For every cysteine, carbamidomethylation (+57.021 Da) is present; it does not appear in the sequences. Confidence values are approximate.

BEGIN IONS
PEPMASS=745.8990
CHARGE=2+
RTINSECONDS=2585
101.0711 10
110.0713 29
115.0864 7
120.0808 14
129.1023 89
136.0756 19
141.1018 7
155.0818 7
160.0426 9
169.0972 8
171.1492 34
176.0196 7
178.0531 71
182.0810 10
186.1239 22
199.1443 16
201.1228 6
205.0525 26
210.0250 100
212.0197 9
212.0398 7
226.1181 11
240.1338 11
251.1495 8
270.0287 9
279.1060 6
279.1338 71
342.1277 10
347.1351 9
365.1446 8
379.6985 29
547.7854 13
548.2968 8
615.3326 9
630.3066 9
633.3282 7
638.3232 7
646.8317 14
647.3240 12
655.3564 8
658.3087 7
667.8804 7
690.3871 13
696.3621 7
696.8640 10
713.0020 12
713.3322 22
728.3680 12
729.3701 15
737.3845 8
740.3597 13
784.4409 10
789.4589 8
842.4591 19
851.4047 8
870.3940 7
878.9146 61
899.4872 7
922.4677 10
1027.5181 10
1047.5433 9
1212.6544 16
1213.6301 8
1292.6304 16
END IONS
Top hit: KGDETVVIGQGKPY, 0.99
Mods: none
Chemical formula: C66H107N17O22
Theoretical neutral mass: 1489.7777 Da
Precursor mass error: +3.9 ppm
Backbone bonds with an ion: 7 of 13
Source protein: Kinesin heavy chain isoform 5C (KIF5C, O60282)
Residues: 34-47
Order not fixed by the main ion series: K1-G2, D3-V6, Q10-K12
Peak identities: y1 (182.08) | y2 (279.13) | b2 (186.12) | b6 (630.31) | b7 (729.37) | b8 (842.46) | b9 (899.49) | b12 (1212.65) | b13^2 (655.36) | b2-NH3 (169.10) | precursor-NH3^2 (737.38) | immonium Q (101.07) | immonium Y (136.08)

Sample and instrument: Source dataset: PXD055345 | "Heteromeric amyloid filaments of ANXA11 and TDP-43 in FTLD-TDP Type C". The material is from Homo sapiens. Recorded for this sample: material: prefrontal cortex, sarkosyl-insoluble filament extract; clinical group: FTLD-TDP type C; extract: sarkosyl-insoluble, chymotrypsin digest; fraction: 2. Digestion was done with chymotrypsin. For these measurements the instrument was Q Exactive Plus and fragmentation was done by HCD.